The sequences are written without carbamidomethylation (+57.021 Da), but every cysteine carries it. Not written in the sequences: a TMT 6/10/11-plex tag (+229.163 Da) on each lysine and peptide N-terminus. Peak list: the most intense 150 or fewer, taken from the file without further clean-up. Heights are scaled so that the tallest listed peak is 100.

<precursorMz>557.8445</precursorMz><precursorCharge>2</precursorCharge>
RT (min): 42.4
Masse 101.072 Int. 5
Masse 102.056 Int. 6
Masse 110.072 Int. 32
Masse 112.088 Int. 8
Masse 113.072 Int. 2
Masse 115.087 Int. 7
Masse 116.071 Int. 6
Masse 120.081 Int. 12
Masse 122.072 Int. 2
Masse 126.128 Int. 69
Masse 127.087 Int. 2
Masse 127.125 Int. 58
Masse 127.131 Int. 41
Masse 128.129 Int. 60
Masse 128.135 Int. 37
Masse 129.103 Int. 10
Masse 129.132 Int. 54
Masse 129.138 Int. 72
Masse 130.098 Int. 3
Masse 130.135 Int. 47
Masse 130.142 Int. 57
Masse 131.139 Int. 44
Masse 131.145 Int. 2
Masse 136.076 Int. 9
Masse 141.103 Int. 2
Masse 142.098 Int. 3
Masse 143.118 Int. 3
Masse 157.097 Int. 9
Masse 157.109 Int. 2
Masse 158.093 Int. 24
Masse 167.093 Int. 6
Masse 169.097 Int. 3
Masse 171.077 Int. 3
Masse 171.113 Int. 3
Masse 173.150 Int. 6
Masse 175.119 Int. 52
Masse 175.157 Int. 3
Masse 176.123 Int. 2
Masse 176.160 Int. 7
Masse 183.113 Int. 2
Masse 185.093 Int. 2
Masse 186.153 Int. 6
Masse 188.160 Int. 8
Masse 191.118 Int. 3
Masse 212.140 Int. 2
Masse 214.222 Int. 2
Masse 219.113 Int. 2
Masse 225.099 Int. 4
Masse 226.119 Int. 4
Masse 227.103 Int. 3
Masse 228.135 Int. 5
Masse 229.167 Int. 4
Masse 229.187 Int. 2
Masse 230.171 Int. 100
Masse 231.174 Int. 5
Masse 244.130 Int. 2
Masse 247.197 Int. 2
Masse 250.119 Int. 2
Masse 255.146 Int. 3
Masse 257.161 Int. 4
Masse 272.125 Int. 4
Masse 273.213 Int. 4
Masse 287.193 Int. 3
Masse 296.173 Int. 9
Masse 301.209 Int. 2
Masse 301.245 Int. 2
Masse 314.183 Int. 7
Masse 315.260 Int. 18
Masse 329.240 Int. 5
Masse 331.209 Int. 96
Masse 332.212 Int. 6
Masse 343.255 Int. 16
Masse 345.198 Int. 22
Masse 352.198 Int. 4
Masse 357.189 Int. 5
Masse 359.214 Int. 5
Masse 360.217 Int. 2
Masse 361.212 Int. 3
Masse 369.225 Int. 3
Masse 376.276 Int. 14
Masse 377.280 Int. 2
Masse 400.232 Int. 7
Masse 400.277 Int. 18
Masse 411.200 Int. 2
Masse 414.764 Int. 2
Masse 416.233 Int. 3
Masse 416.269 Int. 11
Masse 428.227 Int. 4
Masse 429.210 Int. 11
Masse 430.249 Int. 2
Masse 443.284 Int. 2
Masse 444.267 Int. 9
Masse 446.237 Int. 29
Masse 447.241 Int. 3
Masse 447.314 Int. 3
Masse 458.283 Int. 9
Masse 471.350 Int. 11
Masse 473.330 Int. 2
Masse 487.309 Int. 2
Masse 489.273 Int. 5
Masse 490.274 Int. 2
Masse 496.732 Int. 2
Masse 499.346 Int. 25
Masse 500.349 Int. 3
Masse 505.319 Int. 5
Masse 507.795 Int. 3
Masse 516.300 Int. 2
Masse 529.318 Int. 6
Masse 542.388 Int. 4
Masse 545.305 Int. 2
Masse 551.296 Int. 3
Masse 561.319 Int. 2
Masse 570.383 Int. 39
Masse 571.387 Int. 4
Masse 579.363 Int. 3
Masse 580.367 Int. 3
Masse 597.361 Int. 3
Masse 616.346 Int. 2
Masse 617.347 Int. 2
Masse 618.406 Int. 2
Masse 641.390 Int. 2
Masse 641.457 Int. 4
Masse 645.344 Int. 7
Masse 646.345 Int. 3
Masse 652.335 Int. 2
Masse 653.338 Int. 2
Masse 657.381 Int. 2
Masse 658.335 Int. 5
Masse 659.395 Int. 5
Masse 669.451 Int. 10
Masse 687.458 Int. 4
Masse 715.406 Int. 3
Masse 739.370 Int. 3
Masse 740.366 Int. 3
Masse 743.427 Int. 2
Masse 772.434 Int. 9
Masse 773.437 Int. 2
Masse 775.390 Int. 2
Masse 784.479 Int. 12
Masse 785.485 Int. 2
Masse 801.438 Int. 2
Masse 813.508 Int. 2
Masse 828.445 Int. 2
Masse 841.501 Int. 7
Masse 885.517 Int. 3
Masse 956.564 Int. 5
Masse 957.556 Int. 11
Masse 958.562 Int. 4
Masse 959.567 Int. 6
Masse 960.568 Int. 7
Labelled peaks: [(175.12, "y1"), (331.21, "y3"), (446.24, "y4"), (545.31, "y5"), (616.35, "y6"), (715.41, "y7"), (772.43, "y8"), (343.26, "b1"), (400.28, "b2"), (499.35, "b3"), (570.38, "b4"), (669.45, "b5"), (784.48, "b6"), (841.50, "b7"), (157.11, "y1-H2O"), (158.09, "y1-NH3"), (257.16, "y2-NH3"), (314.18, "y3-NH3"), (428.23, "y4-H2O"), (429.21, "y4-NH3"), (315.26, "a1"), (471.35, "a3"), (542.39, "a4"), (641.46, "a5"), (813.51, "a7"), (129.10, "internal-GV-CO"), (143.12, "internal-VA-CO"), (157.10, "internal-GV"), (171.11, "internal-VA"), (228.14, "internal-GVA"), (272.13, "internal-VN(deam)G"), (112.09, "imm. R-NH3"), (230.17, "tag ion"), (126.13, "reporter"), (127.13, "reporter"), (127.13, "reporter"), (128.13, "reporter"), (128.14, "reporter"), (129.13, "reporter"), (129.14, "reporter"), (130.14, "reporter"), (130.14, "reporter"), (131.14, "reporter"), (131.15, "reporter"), (176.12, "y1 isotope"), (231.17, "tag ion isotope"), (332.21, "y3 isotope"), (447.24, "y4 isotope"), (500.35, "b3 isotope"), (571.39, "b4 isotope"), (617.35, "y6 isotope"), (773.44, "y8 isotope"), (785.49, "b6 isotope")]
Possible sequences:
- IGVAVN(deam)GVR, probability 0.99
Mods: deamidation on N6; Share of listed intensity explained: 72%; Bonds covered: 8 of 8; Measured neutral mass: 1113.674 Da; Residues whose order the peaks leave open: none

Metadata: Organism: Mus musculus. Enzymatic digestion was performed using trypsin. Instrument = Q Exactive HF.